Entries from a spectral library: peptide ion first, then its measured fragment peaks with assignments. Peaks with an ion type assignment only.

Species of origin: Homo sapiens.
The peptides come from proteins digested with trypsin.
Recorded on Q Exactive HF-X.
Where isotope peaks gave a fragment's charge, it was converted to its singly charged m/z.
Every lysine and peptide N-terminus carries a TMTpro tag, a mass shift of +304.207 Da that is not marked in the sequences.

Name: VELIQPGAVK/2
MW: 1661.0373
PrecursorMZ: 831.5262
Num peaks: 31
155.08 3 int(PG)
226.12 4 int(QP)
242.15 2 int(IQ)
243.13 3 int(EL)
305.21 23 intact tag
325.19 3 int(PGAV)
376.29 19 a1
388.25 2 y5²⁺
404.28 35 b1
451.32 57 y1
505.33 4 a2
533.33 50 b2
550.39 18 y2
618.41 15 a3
621.43 9 y3
646.41 63 b3
678.45 12 y4
731.50 7 a4
759.49 52 b4
775.50 100 y5
823.02 2 prec-NH3²⁺
859.56 6 a5
886.53 17 y6-NH3
887.55 49 b5
903.56 8 y6
1016.64 5 y7
1041.63 3 b7
1112.67 5 b8
1129.73 1 y8
1211.74 3 b9
1258.77 10 y9
Confidence in the match: firm, 99%

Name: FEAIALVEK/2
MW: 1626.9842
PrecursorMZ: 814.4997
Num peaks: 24
120.08 15 immonium F
305.21 27 intact tag
424.29 6 a1
451.32 44 y1
452.28 23 b1
553.33 3 a2
562.36 4 y2-H2O
580.36 30 y2
581.33 25 b2
624.37 3 a3
652.36 40 b3
679.43 19 y3
737.46 4 a4
765.45 37 b4
792.52 18 y4
836.49 39 b5
863.55 28 y5
949.57 34 b6
976.64 8 y6
1047.68 7 y7
1048.64 18 b7
1176.72 6 y8
1177.68 9 b8
1628.00 100 prec
Confidence in the match: firm, 99%